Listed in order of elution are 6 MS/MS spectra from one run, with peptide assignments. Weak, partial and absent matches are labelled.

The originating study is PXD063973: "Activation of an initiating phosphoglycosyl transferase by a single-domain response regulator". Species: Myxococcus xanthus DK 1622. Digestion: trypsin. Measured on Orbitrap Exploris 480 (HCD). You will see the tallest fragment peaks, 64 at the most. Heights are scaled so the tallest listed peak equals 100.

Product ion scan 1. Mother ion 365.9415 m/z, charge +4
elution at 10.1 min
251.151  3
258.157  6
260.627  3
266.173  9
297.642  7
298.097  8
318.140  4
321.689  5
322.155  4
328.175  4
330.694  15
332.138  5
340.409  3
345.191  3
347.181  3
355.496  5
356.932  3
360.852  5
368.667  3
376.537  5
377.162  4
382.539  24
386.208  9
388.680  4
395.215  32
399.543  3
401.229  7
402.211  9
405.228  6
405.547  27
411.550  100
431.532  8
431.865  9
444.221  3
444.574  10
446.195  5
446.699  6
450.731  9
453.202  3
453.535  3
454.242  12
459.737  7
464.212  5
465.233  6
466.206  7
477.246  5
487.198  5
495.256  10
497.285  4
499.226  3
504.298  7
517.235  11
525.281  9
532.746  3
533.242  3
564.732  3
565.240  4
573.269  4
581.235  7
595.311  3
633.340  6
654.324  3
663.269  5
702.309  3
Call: EVSRAEEELSRR [confident]
Elemental formula: C58H101N21O23 | Calculated monoisotopic mass: 1459.7379 Da | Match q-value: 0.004 | Protein match: Adventurous-gliding motility protein Z (aglZ, Q1D823) | Position in protein: 321-332 | Residues whose order the peaks leave open: L9-R12
Peak annotations: 266.173: y4 2+, 321.689: y5-H2O 2+, 330.694: y5 2+, 382.539: y9 3+, 386.208: y6-H2O 2+, 395.215: y6 2+, 401.229: y3-NH3, 411.550: y10 3+, 444.221: internal-SRAE, 444.574: y11 3+, 450.731: y7-H2O 2+, 454.242: b4-H2O, 459.737: y7 2+, 495.256: y8 2+, 525.281: b5-H2O, 654.324: b6-H2O
Probably mixed in: RGNHEVMVR (3+), giving 328.175: b3, 405.228: y3, 465.233: b4, 504.298: y4, 633.340: y5

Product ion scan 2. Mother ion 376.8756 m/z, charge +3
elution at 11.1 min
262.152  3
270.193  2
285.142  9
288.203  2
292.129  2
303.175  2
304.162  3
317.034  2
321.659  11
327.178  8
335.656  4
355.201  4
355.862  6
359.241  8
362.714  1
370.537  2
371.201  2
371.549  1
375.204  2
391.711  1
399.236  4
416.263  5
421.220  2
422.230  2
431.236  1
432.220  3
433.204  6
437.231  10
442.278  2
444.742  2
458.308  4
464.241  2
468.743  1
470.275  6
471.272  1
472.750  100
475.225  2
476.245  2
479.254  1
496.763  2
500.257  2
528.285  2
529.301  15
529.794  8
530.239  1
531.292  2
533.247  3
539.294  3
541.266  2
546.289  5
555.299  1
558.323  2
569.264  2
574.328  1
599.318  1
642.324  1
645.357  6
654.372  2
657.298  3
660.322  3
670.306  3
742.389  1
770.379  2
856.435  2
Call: ALAGREDQLR [confident]
Elemental formula: C46H81N17O16 | Calculated monoisotopic mass: 1127.6047 Da | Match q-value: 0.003 | Protein match: Adventurous-gliding motility protein Z (aglZ, Q1D823) | Position in protein: 1085-1094 | Residues whose order the peaks leave open: G4-R5, L9-R10
Peak annotations: 270.193: y2-H2O, 288.203: y2, 321.659: y5-H2O 2+, 371.201: prec-NH3 3+, 399.236: y3-NH3, 416.263: y3, 421.220: b8 2+, 437.231: y7 2+, 464.241: y8-NH3 2+, 468.743: b9-H2O 2+, 472.750: y8 2+, 529.301: y9 2+, 531.292: y4, 642.324: y5-H2O, 660.322: y5, 856.435: y7-NH3
Probably mixed in: FRNDHVALR (3+), giving 359.241: y3, 458.308: y4, 533.247: b4, 670.306: b5

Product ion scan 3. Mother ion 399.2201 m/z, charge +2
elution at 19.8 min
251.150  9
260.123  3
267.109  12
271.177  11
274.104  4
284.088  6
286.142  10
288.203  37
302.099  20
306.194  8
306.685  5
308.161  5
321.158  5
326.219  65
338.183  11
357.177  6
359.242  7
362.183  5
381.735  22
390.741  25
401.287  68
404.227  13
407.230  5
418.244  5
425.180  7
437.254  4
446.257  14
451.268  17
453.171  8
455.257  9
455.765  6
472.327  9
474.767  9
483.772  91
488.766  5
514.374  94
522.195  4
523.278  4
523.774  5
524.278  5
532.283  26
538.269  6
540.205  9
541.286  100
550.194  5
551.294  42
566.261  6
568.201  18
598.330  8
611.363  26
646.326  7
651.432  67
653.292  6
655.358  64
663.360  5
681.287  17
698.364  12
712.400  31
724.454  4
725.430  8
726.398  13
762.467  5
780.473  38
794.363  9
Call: AAGFLYR [probable]
Elemental formula: C38H56N10O9 | Calculated monoisotopic mass: 796.4232 Da | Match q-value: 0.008 | Protein match: N-acetyltransferase domain-containing protein (MXAN_4551, Q1D3Q4) | Position in protein: 42-48 | Residues whose order the peaks leave open: G3-F4, Y6-R7
Peak annotations: 321.158: y2-NH3, 338.183: y2, 451.268: y3, 655.358: y5, 726.398: y6
Probably mixed in: LDGEEHLILR (3+), giving 286.142: b3, 288.203: y2, 401.287: y3, 514.374: y4, 651.432: y5, 681.287: b6, 780.473: y6

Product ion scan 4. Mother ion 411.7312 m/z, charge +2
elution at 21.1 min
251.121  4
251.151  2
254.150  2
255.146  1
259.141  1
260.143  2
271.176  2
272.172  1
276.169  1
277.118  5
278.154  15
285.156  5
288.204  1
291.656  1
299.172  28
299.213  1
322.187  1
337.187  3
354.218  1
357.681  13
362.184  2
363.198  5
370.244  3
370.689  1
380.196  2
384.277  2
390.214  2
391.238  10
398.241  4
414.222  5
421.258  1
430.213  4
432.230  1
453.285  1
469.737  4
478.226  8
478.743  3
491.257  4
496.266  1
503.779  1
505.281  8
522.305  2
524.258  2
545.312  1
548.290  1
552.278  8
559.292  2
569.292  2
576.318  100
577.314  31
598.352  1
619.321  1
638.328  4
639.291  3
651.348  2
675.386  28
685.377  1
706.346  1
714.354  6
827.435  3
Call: unknown

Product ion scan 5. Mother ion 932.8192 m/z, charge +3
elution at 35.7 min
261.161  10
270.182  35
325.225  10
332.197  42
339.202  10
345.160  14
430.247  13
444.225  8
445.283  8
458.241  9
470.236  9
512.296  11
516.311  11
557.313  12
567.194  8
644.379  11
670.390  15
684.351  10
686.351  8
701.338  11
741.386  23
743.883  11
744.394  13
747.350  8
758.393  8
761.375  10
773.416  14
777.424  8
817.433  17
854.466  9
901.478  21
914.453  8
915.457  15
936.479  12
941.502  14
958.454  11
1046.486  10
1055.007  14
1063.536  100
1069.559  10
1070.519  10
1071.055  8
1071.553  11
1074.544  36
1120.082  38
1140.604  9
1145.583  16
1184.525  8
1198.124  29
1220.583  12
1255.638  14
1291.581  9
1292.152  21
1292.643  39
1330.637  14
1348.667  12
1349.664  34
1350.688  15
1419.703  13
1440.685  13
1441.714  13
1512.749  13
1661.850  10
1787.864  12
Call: no peptide assigned

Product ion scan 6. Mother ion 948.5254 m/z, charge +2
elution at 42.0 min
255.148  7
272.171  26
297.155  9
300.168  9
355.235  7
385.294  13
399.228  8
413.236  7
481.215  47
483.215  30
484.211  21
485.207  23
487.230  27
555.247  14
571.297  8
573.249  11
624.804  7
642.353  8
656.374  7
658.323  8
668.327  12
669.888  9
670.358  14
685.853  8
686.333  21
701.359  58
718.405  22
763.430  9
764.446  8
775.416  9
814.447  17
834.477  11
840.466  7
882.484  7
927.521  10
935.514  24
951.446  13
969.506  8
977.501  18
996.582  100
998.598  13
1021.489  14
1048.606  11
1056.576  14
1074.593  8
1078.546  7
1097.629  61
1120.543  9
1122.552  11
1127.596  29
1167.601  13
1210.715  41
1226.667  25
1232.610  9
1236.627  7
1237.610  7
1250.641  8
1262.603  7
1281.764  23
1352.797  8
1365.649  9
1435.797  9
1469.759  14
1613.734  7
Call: LSLDDAALTPDAVAALLAR [probable]
Elemental formula: C83H142N22O28 | Calculated monoisotopic mass: 1895.0364 Da | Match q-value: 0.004 | Protein match: Uncharacterized protein (MXAN_2346, Q1D9V7) | Position in protein: 178-196 | Residues whose order the peaks leave open: L1-D5, P10-R19
Peak annotations: 355.235: internal-VAAL, 668.327: b7-H2O, 686.333: b7, 996.582: y10, 1097.629: y11, 1210.715: y12, 1281.764: y13, 1352.797: y14